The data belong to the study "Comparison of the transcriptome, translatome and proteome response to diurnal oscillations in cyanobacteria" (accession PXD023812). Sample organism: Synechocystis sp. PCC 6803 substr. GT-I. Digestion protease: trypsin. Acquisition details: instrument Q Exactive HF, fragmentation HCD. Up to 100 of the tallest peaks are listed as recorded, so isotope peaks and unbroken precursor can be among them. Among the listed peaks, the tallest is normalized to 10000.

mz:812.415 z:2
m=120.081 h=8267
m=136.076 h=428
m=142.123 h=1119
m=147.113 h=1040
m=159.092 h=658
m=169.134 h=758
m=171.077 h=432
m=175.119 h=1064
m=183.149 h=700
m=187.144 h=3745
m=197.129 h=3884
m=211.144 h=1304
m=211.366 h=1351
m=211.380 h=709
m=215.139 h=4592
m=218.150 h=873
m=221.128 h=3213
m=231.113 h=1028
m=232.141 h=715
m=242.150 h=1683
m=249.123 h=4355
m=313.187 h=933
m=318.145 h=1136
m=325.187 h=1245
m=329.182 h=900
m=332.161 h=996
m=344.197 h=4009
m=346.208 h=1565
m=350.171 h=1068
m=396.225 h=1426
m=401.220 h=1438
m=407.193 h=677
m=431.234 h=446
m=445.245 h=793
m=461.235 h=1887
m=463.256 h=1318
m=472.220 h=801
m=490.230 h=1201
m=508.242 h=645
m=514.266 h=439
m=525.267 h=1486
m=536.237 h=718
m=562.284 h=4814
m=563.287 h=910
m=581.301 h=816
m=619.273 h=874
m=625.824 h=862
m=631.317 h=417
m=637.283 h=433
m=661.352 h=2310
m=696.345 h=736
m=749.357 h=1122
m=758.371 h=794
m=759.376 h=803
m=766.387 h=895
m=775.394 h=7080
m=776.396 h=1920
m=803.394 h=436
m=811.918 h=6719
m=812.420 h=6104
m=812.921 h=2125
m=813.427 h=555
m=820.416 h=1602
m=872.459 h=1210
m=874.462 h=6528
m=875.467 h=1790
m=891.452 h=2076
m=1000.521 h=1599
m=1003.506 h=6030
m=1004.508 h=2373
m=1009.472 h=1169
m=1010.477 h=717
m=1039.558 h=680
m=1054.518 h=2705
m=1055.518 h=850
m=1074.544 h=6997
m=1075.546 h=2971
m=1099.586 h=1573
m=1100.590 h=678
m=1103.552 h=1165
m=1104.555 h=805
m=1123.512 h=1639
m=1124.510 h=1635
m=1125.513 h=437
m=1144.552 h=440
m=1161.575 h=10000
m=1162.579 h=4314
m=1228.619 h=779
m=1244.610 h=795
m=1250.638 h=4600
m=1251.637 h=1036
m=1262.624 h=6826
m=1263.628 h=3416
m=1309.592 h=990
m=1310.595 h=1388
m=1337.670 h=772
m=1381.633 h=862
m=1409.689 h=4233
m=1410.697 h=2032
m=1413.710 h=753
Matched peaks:
mz,ion
147.113,y1
218.150,y2
346.208,y3
461.235,y4
562.284,y5
661.352,y6
775.394,y7
874.462,y8
1003.506,y9
1074.544,y10
1161.575,y11
1262.624,y12
1409.689,y13
215.139,b2
463.256,b4
329.182,y3-NH3
758.371,y7-NH3
1144.552,y11-NH3
1244.610,y12-H2O
696.345,y13-H2O(2+)
197.129,b2-H2O
344.197,b3-H2O
445.245,b4-H2O
187.144,a2
812.420,prec(2+)
221.128,internal TF-CO
231.113,internal TF-H2O
249.123,internal TF
332.161,internal TFT-H2O
350.171,internal TFT
407.193,internal FTSA
120.081,imm F
563.287,y5 M+1
776.396,y7 M+1
812.921,prec(2+) M+1
813.427,prec(2+) M+2
875.467,y8 M+1
1004.508,y9 M+1
1075.546,y10 M+1
1162.579,y11 M+1
1263.628,y12 M+1
1410.697,y13 M+1
Candidates, best first: {"ITFTSAEVNVTDQAK": "very strong"}
Modified residues: none | Calculated monoisotopic mass: 1622.8152 Da | Matched intensity: 66% | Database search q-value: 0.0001 | Organism: Synechocystis sp. | Residues whose order the peaks leave open: I1-T2
Looks chimeric with: GAIAWNDQGQTTFGR, 2+, precursor 811.39. Ions: y1 175.119, y2 232.141, b3 242.150, b4 313.187, y5 581.301, y7 766.387, y9 1009.472, y10 1123.512, y11 1309.592